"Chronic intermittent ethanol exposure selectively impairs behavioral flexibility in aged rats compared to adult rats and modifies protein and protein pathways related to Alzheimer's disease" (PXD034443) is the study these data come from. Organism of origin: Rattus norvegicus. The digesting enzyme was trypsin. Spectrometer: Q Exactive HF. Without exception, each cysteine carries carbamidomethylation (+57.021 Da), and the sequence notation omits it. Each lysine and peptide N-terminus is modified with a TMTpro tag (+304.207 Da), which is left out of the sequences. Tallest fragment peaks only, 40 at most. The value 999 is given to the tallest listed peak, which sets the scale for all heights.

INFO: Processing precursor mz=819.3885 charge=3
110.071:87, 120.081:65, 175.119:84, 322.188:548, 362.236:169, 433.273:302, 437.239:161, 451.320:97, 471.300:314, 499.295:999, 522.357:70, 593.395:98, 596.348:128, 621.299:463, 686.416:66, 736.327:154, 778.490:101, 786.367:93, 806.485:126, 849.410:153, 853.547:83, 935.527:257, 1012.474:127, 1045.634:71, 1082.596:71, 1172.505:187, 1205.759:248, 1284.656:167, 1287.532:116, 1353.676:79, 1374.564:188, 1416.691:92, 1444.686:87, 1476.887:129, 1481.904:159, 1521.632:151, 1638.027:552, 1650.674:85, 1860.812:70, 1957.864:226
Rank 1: GHPPLEFSDCYLDSPDFR
Probability: 0.99
Alternative assignments: none found
Modifications: only the fixed ones
Molecular formula: C104[13C]7H159N25[15N]2O34S
Calculated monoisotopic mass: 2455.1439 Da
Mass error: -0.1 ppm
Intensity explained: 72%
Bonds covered: 14 of 17
Protein: Oligophrenin-1 (Ophn1, P0CAX5)
Organism: Rattus norvegicus
Observed mass: 2455.144 Da
Fragment ions:
ion	m/z
Imm-H	110.071
Imm-F	120.081
y(1)+	175.119
y(2)+	322.188
b(1)+	362.236
int PPLE	437.239
a(2)+	471.300
b(2)+	499.295
b(3)+	596.348
y(5)+	621.299
y(6)+	736.327
a(5)+	778.490
b(5)+	806.485
y(7)+	849.410
b(6)+	935.527
y(8)+	1012.474
b(7)+	1082.596
y(9)+	1172.505
b(9)+	1284.656
y(10)+	1287.532
y(11)+	1374.564
a(10)+	1416.691
b(10)+	1444.686
y(12)+	1521.632
y(13)+	1650.674
y(15)+	1860.812
y(16)+	1957.864